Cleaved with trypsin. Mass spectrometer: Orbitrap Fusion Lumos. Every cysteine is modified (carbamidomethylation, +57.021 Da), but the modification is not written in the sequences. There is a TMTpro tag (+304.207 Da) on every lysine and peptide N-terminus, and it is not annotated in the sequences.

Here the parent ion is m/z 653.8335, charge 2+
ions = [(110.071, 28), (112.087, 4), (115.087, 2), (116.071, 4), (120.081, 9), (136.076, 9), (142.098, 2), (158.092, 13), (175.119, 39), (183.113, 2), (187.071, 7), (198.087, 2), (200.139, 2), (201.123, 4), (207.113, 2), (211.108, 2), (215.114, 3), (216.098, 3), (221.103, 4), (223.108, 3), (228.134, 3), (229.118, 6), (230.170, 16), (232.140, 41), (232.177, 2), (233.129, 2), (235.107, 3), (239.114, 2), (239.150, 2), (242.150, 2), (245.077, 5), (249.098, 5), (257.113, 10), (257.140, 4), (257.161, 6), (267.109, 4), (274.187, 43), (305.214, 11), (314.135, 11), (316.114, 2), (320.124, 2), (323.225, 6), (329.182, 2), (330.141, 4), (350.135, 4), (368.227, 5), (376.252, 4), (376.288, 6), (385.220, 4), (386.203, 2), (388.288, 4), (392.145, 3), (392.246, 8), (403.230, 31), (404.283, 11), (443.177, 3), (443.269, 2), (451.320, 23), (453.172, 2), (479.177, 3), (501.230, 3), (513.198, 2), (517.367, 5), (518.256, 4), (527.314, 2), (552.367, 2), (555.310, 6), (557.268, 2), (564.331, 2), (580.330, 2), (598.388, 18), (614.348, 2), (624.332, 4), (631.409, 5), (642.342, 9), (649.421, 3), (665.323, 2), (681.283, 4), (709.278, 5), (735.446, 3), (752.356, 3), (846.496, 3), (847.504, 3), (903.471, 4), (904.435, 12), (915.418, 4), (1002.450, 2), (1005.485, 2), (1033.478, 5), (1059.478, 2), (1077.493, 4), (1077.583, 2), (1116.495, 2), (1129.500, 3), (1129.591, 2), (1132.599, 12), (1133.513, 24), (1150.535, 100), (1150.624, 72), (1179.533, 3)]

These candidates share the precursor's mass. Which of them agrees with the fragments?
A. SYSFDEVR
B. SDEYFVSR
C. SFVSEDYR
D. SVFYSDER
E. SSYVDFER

Pick A, SYSFDEVR. Counting the matched b and y ions gives 12 for A, 3 for B, 3 for C, 3 for D and 5 for E.

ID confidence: 99%
Assignments: 175.119 [y1+]; 274.187 [y2+]; 403.230 [y3+]; 518.256 [y4+]; 665.323 [y5+]; 752.356 [y6+]; 915.418 [y7+]; 392.246 [b1+]; 555.310 [b2+]; 642.342 [b3+]; 904.435 [b5+]; 1033.478 [b6+]; 158.092 [y1-NH3+]; 257.161 [y2-NH3+]; 385.220 [y3-H2O+]; 386.203 [y3-NH3+]; 501.230 [y4-NH3+]; 624.332 [b3-H2O+]; 527.314 [a2+]; 614.348 [a3+]; 1005.485 [a6+]; 350.135 [int(SFD)]; 392.145 [int(FDE)]; 479.177 [int(SFDE)]; 513.198 [int(YSFD)]; 112.087 [imm R-NH3]; 120.081 [imm F]; 136.076 [imm Y]; 305.214 [whole tag]